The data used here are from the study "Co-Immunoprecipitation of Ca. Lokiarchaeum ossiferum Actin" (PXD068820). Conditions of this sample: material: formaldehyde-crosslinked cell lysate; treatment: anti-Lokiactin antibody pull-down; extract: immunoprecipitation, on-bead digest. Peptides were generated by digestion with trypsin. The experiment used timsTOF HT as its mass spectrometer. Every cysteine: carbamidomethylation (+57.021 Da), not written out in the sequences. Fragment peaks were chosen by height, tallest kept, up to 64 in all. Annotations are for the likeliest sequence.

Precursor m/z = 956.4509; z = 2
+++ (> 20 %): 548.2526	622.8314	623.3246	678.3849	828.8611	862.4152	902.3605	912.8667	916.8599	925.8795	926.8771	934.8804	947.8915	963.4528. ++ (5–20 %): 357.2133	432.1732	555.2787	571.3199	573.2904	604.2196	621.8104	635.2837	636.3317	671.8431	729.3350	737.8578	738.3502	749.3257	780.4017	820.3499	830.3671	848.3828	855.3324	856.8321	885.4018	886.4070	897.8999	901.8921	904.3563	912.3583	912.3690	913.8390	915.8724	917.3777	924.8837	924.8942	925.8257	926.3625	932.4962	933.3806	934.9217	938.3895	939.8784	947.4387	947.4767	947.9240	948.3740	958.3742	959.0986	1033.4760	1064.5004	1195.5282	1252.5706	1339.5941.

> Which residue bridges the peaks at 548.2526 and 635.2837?
Here the gap is 87.0311, a match for serine (S) with its residue mass of 87.0320.

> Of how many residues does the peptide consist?
Its length is 19 residues.

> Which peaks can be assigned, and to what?
m/z 548.2526: y5
m/z 635.2837: y6
m/z 749.3257: y7
m/z 862.4152: y8
m/z 963.4528: y9
m/z 1064.5004: y10
m/z 1195.5282: y11
m/z 1252.5706: y12
m/z 1339.5941: y13
m/z 828.8611: y16(2+)
m/z 885.4018: y17(2+)
m/z 357.2133: b4
m/z 573.2904: b6
m/z 848.3828: b9
m/z 820.3499: y16-NH3(2+)
m/z 555.2787: b6-H2O
m/z 830.3671: b9-H2O
m/z 947.4387: precursor-H2O(2+)
m/z 947.9240: precursor-NH3(2+)

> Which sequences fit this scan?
{"AAITTDSGMTTLNSPCSGK": "99%"}

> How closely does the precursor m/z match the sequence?
The computed m/z is 956.4430; the error is therefore +8.3 ppm.

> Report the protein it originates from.
GTP-binding protein (NEF87_002033, A0ABY6HQG9), residues 63 to 81.

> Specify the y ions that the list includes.
y5, y6, y7, y8, y9, y10, y11, y12, y13, y16 and y17.